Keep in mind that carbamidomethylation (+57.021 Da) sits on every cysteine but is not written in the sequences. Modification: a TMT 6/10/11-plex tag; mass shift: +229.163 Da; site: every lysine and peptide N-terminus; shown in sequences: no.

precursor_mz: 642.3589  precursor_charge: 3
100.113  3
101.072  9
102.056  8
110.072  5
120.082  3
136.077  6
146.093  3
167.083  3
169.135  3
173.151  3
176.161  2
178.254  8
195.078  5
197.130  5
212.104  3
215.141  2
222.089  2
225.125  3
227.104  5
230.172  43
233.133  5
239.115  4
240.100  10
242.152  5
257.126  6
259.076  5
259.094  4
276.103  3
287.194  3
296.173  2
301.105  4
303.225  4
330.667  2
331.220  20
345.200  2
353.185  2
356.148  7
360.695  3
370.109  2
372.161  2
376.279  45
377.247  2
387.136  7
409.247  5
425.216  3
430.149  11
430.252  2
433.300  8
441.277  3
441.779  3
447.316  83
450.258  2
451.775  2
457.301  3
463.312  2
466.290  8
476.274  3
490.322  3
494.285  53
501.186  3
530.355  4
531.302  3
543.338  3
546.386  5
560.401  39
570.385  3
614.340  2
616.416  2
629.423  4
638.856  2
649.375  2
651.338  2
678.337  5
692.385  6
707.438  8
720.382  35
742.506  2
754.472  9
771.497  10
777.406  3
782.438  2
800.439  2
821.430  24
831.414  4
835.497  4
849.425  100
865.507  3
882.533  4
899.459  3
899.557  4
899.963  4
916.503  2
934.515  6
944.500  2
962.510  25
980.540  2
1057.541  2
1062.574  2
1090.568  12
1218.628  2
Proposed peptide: TYPEEIQQM[Oxidation]IAK, confident
PTMs: oxidation on M9 | Formula: C80[13C]8H143N17[15N]2O26S | Calculated mass: 1924.0381 Da | Mass error: +8.7 ppm | Species: Desulfitobacterium hafniense | Precursor neutral mass: 1924.055 Da | Cleavage: one end was not made by the enzyme | Order not fixed by the main ion series: P3-E4
Assignments: y1 at 376.279, y2 at 447.316, y3 at 560.401, y4 at 707.438, y5 at 835.497, b1 at 331.220, b2 at 494.285, b4 at 720.382, b5 at 849.425, b6 at 962.510, b7 at 1090.568, b8 at 1218.628, y5-CH4SO at 771.497, y6-CH4SO at 899.557, b2-H2O at 476.274, b5-H2O at 831.414, b6-H2O at 944.500, a1 at 303.225, a2 at 466.290, a4 at 692.385, a5 at 821.430, a6 at 934.515, a7 at 1062.574, internal-PE at 227.104, internal-IQ at 242.152, internal-QQ at 257.126, internal-EE at 259.094, internal-QM[Oxidation] at 276.103, internal-PEE at 356.148, immonium Q at 101.072, immonium E at 102.056, immonium Y at 136.077, tag ion at 230.172

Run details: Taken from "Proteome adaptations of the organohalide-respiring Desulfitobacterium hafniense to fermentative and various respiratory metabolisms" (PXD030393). The material is from Desulfitobacterium hafniense DCB-2. The protease here was trypsin. Recorded with HCD fragmentation (instrument: Orbitrap Fusion Lumos).